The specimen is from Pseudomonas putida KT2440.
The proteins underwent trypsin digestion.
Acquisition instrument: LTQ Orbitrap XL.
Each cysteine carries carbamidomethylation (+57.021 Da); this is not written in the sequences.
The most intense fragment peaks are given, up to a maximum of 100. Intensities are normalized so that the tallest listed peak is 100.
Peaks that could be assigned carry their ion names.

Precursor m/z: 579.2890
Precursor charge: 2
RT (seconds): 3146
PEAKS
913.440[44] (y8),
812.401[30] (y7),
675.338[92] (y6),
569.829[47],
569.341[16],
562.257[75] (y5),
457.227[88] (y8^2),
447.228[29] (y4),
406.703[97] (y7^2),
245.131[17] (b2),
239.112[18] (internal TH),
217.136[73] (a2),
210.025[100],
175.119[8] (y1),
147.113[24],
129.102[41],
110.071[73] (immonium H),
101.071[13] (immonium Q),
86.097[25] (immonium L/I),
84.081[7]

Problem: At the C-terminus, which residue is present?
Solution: That is arginine (R).

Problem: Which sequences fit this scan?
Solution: MLTHLDSQGR, secure

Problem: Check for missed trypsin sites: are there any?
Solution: Missed cleavages: none.

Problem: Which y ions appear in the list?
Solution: y1, y4, y5, y6, y7 and y8.

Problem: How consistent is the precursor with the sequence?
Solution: Error in ppm: -2.1 (calculated m/z 579.2902).